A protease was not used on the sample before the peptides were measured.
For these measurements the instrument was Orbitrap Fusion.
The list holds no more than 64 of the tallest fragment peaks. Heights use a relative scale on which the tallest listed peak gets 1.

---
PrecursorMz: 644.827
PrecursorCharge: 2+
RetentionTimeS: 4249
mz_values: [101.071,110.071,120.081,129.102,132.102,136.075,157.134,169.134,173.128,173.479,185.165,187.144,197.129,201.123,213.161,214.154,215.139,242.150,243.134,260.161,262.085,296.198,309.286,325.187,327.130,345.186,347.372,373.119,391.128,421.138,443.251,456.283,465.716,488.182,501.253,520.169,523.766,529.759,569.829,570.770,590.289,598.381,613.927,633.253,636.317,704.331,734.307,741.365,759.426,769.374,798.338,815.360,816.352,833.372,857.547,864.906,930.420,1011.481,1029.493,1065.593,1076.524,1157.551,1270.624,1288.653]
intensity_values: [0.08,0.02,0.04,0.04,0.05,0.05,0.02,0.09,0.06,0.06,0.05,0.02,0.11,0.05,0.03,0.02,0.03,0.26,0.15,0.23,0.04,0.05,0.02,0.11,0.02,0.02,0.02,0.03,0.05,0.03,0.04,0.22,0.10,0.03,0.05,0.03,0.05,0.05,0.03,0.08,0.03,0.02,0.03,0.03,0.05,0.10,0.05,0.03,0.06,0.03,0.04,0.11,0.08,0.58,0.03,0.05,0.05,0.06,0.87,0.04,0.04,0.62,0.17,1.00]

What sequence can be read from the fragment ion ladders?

The precursor at m/z 644.827, charge 2+, has a neutral mass of 1287.639 Da.

y series, C-terminal residue first, counted from water plus a proton (19.018):
y1 132.102: +113.084 = L/I
y2 260.161: +128.059 = Q
y4 456.283: +196.122 = possibly P + V
MH+ minus the last y ion: 832.36 = a gap that this step does not resolve

b ions in order from the N-terminus, measured from a proton (1.007):
b2 201.123: +200.116 = possibly L/I + S, or T + V
b4 443.251: +242.128 = possibly E + L/I, or K + N
b5 590.289: +147.038 = M(+15.99)
b6 704.331: +114.042 = N
b7 833.372: +129.041 = E
b8 930.420: +97.048 = P
b9 1029.493: +99.073 = V
b10 1157.551: +128.058 = Q
Final b -> MH+ less water: 113.09 = L/I

Partial sequence: {200.116}{242.128}M(ox)NEPVQL. Mass does not tell L from I, so L stands for either.

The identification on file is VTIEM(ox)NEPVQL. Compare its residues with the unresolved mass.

Gap 200.116 -> VT (200.116)
Gap 242.128 -> IE (242.127)
Calculated mass 1287.638 Da; observed 1287.639 Da.

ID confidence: near certain
Annotation: [(101.071, "immonium Q"), (132.102, "y1"), (169.134, "internal-PV-CO"), (173.128, "a2"), (187.144, "internal-TI-CO"), (197.129, "internal-PV"), (201.123, "b2"), (215.139, "internal-TI"), (242.150, "y2-H2O"), (243.134, "y2-NH3"), (260.161, "y2"), (262.085, "internal-M(ox)N"), (296.198, "b3-H2O"), (325.187, "internal-PVQ"), (373.119, "internal-EM(ox)N-H2O"), (391.128, "internal-EM(ox)N"), (443.251, "b4"), (456.283, "y4"), (488.182, "internal-M(ox)NEP"), (520.169, "internal-EM(ox)NE"), (590.289, "b5"), (636.317, "p-NH3++"), (704.331, "b6"), (769.374, "b7-CH4SO"), (815.360, "b7-H2O"), (816.352, "b7-NH3"), (833.372, "b7"), (930.420, "b8"), (1011.481, "b9-H2O"), (1029.493, "b9"), (1157.551, "b10"), (1288.653, "p")]